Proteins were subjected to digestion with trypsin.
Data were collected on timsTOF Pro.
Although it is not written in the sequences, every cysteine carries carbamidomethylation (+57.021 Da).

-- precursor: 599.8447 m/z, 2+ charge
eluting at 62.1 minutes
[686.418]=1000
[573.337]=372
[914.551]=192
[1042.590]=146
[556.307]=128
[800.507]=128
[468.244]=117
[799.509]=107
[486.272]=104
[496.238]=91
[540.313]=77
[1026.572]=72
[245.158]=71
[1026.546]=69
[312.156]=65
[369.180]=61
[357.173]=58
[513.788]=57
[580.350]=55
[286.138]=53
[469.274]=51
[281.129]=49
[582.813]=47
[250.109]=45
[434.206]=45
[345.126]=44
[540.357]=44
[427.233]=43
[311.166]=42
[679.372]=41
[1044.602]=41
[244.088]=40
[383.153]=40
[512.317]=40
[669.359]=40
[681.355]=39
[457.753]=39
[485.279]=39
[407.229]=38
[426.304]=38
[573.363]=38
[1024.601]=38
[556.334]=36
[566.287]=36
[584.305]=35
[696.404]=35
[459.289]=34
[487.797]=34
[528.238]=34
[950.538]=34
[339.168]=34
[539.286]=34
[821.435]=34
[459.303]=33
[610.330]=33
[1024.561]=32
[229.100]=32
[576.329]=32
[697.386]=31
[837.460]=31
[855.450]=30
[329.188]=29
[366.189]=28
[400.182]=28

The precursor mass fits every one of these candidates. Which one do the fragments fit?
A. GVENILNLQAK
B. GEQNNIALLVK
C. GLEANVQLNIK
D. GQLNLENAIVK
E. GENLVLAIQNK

A. Matched ions (b and y): 7 for A, 0 for B, 1 for C, 0 for D and 3 for E.

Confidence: near certain, 99%
Explained peaks: 286.138 is b3, 329.188 is y3-NH3, 383.153 is b4-NH3, 400.182 is b4, 459.289 is y4, 469.274 is int LNLQ, 496.238 is b5-NH3, 556.307 is y5-NH3, 573.337 is y5, 686.418 is y6, 799.509 is y7, 1024.561 is y9-H2O, 1042.590 is y9